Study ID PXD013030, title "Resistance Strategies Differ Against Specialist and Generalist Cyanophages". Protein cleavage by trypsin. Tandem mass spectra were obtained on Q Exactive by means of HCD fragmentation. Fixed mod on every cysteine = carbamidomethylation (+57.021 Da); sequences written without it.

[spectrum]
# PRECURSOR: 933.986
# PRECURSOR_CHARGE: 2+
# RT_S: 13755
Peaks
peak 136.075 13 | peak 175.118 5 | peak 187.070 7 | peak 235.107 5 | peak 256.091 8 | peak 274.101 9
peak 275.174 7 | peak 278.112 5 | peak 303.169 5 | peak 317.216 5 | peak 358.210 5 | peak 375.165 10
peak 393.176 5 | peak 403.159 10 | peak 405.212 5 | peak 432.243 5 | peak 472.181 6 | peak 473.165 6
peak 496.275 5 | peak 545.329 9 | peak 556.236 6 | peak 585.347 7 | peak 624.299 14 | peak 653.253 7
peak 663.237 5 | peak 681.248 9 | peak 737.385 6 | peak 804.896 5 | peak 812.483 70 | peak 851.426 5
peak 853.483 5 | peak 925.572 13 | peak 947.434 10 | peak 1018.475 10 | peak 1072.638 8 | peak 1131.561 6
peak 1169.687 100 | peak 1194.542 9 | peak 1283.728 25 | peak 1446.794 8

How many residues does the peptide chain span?
17 residues.

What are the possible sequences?
GESFYNPFLPAVIDGLK
Confidence in the match: 0.99
Could also be: none found

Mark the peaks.
136.075 imm(Y)
187.070 b2
235.107 internal-SF
256.091 b3-H2O
274.101 b3
278.112 internal-YN
317.216 y3
358.210 internal-PFL
375.165 internal-YNP
403.159 b4-H2O
432.243 y4
496.275 internal-PAVID
545.329 y5
585.347 y11++
681.248 b6-NH3
812.483 y8
925.572 y9
1072.638 y10
1169.687 y11
1283.728 y12
1446.794 y13

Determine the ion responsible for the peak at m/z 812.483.
m/z 812.483 is labelled y8, which refers to the last 8 residues (PAVIDGLK), charge 1+.

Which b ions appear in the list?
b2 and b3.

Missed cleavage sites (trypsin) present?
Count: 0.

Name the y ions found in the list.
y3, y4, y5, y8, y9, y10, y11, y12 and y13.